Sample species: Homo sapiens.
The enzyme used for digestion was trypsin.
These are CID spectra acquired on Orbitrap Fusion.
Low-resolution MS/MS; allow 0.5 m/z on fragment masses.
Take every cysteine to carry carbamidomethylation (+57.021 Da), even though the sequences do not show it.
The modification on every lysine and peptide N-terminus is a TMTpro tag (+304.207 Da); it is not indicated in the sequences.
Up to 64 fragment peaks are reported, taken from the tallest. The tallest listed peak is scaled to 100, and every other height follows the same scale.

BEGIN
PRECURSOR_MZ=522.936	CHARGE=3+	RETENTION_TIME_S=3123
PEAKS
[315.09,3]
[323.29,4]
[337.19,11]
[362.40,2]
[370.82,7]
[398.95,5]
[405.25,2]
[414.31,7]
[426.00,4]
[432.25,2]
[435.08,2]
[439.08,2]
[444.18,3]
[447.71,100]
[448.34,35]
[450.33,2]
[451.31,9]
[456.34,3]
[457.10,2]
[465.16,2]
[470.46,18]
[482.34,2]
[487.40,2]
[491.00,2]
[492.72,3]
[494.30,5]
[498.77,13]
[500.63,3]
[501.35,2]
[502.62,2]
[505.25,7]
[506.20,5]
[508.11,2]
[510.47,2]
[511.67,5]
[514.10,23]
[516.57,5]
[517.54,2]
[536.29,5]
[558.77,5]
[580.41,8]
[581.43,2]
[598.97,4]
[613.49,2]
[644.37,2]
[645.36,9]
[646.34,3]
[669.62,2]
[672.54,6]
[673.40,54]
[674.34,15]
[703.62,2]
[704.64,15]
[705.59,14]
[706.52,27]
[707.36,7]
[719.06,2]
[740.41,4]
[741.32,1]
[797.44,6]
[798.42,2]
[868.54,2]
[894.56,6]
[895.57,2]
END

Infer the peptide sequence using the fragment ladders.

Since the precursor at m/z 522.936 has charge 3+, its neutral mass is 1565.786 Da.

y ladder as read from the C-terminus, with water plus a proton (19.018) as the base:
y1 451.31: +432.29 = K(+304.21)
y2 580.41: +129.10 = E
y3 740.41: +160.00 = C(+57.02)
y4 797.44: +57.03 = G
y5 894.56: +97.12 = P
From the last y ion up to MH+: 672.23 = a gap (residues unknown)

b ions, from the N-terminus, starting at a proton (1.007):
b2 536.29: +535.28 = a gap that could be A + C(+57.02), after taking off the terminal +304.21
b3 673.40: +137.11 = H

Combined: (535.28 Da)HPGCEK. These steps give only the mass of each gap.

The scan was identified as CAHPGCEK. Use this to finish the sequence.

Gap 535.28 -> (tmtpro)-C(cam)A (535.275)
The whole peptide comes to 1565.794 Da, against 1565.786 measured.

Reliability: secure
Fragment ions:
  451.31 y1
  580.41 y2
  740.41 y3
  797.44 y4
  894.56 y5
  447.71 y5^2
  536.29 b2
  673.40 b3
  337.19 b3^2
  414.31 b5^2
  494.30 b6^2
  558.77 b7^2
  645.36 a3
  581.43 y2 iso1
  674.34 b3 iso1
  741.32 y3 iso1
  798.42 y4 iso1
  895.57 y5 iso1